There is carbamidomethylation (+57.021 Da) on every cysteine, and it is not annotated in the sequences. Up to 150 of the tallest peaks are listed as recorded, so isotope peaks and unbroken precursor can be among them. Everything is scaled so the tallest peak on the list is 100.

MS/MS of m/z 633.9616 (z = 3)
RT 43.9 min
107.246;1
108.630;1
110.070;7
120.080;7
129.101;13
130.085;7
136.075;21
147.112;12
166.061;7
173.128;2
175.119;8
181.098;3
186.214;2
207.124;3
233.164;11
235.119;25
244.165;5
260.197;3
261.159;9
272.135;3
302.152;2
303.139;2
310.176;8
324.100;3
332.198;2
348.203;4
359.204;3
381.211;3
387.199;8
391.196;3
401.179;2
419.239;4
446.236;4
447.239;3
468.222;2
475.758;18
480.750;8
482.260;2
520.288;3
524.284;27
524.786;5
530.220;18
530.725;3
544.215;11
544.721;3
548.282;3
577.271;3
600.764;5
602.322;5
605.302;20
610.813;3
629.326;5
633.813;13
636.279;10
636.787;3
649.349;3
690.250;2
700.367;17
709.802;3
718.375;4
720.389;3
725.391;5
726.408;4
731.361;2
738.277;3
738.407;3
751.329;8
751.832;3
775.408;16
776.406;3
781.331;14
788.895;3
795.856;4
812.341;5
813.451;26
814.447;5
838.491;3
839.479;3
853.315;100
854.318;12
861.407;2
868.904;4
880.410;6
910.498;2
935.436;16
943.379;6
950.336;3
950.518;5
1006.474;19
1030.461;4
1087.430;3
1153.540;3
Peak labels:
y1 +K: 147.112
y2 +Y: 310.176
y3 +A: 381.211
y4 +T: 482.260
y5 +F: 629.326
y6 +A: 700.367
y7 +L: 813.451
y8 +H: 950.518
y8^2: 475.758
y9^2 +P: 524.284
y13^2: 788.895
y14^2 +C: 868.904
b2 +YC: 324.100
b5 +EER: 738.277
b6 +D: 853.315
b8 +PH: 1087.430
b8^2: 544.215
b9^2 +L: 600.764
b10^2 +A: 636.279
b11^2 +F: 709.802
b13^2 +TA: 795.856
y1-H2O: 129.101
y1-NH3: 130.085
b12-H2O^2: 751.329
internal PH-CO: 207.124
internal PH: 235.119
internal RD: 272.135
internal LAF: 332.198
internal PHL: 348.203
internal AFTA: 391.196
internal ERD: 401.179
internal PHLA: 419.239
internal EERD: 530.220
immonium H: 110.070
immonium F: 120.080
immonium Y: 136.075
y9^2+i: 524.786
b8^2+i: 544.721
b10^2+i: 636.787
b12-H2O^2+i: 751.832
b6+i: 854.318
Assignment: YCEERDPHLAFTAYK (99%)
PTMs: only the fixed ones
Chemical formula: C85H122N22O26S
Calculated monoisotopic mass: 1898.8621 Da
Explained intensity: 61%
Bond coverage: 12 of 14
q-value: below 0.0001
Protein: Clathrin heavy chain (TGME49_290950, S8G8J0)
Protein positions: 938-952
Species: Toxoplasma gondii

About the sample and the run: The sample was prepared from Toxoplasma gondii ME49. Bead-bound proteins boiled in reducing buffer, partly separated on 12% Bis-Tris gel, Coomassie-stained, excised, reduced, alkylated, trypsin-digested in gel; 2 h C18 nanoLC on Orbitrap Eclipse, data-dependent HCD MS2. Sample conditions: strain: ME49; extract: in-gel tryptic digest. Proteolytic enzyme: trypsin. Instrument | Orbitrap Eclipse.